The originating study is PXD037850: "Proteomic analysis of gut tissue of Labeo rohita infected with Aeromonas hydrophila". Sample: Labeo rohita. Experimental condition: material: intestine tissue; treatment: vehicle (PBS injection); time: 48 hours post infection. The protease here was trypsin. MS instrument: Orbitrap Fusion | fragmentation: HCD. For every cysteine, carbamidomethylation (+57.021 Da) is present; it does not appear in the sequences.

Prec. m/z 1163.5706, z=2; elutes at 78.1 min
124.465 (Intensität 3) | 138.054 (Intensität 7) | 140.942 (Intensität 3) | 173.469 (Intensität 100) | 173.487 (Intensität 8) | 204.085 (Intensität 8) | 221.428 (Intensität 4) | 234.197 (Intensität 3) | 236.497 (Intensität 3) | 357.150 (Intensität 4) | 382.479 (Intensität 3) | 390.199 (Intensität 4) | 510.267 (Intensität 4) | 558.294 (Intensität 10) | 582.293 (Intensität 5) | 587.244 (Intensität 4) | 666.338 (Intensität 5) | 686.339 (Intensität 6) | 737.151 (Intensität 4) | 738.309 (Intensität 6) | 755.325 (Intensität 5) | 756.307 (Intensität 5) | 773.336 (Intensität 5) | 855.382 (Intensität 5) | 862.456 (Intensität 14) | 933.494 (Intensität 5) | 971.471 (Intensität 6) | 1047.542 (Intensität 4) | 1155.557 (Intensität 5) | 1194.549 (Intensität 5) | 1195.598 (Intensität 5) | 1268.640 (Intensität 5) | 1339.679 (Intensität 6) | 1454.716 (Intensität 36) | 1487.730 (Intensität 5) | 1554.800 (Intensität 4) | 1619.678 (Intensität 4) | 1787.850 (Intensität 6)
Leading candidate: SVTENNQVPYFNAPVYLENK 90%
Modified residues: none
Chemical formula: C105H156N26O34
Precursor error: -0.5 ppm
Intensity explained: 29%
Backbone bonds with an ion: 7 of 19
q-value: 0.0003
Measured neutral mass: 2325.127 Da
Identified fragments:
357.15  internal NNQ
390.20  y3
666.34  y5
755.33  b7-H2O
756.31  b7-NH3
773.34  b7
855.38  b8-NH3
862.46  y7
933.49  y8
1047.54  y9
1454.72  y12
Further peaks fit a co-eluting peptide: ALNTGAALQFALANHFQPAAGSR, charge 2, m/z 1163.61; its peaks: y6 558.29, y11 1155.56, y12 1268.64, y13 1339.68